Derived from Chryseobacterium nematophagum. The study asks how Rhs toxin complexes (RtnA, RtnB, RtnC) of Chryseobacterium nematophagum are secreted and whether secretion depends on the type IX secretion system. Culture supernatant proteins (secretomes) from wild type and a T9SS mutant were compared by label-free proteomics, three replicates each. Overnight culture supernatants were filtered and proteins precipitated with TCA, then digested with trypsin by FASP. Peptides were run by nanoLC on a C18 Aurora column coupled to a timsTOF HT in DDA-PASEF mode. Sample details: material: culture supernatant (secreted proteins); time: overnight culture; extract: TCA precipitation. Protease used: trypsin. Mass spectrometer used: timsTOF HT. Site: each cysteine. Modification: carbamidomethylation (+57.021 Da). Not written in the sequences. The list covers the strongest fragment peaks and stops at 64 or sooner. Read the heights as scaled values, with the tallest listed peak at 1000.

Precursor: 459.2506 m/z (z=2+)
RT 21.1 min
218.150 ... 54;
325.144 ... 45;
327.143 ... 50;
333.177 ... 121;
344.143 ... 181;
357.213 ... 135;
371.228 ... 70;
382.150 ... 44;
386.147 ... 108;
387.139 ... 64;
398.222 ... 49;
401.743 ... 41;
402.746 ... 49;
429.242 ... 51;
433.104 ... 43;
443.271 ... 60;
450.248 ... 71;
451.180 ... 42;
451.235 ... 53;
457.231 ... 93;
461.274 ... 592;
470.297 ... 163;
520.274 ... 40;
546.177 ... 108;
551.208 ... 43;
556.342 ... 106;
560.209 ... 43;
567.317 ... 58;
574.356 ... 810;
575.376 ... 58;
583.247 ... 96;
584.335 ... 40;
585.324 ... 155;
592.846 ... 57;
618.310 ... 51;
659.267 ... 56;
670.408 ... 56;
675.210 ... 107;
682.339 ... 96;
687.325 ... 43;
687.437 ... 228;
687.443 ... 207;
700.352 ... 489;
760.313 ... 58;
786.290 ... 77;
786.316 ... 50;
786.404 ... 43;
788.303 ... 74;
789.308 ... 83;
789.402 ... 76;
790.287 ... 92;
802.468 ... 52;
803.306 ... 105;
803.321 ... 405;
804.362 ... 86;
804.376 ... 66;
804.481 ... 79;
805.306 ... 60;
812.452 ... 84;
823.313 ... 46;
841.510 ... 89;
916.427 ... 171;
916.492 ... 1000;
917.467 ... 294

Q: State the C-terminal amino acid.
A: It is lysine (K).

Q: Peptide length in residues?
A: Length: 8 residues.

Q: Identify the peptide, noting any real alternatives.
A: DDLIKDAK (0.99)

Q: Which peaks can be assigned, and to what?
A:
218.15 → y2
333.18 → y3
344.14 → b3
357.21 → int IKD
401.74 → y7++
450.25 → parent-H2O++
457.23 → b4
461.27 → y4
470.30 → int DLIK
556.34 → y5-H2O
567.32 → b5-H2O
574.36 → y5
585.32 → b5
670.41 → y6-NH3
682.34 → b6-H2O
687.44 → y6
700.35 → b6
802.47 → y7

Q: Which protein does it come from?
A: Uncharacterized protein (D1632_15750, A0A3M7LAF3), residues 166 to 173.

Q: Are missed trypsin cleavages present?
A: n = 1; after K5.

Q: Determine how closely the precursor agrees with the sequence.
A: With a calculated m/z of 459.2506, the error comes to +0.1 ppm.

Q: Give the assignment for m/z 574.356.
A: Assignment for m/z 574.356: y5, i.e. the last 5 residues (IKDAK), charge 1+.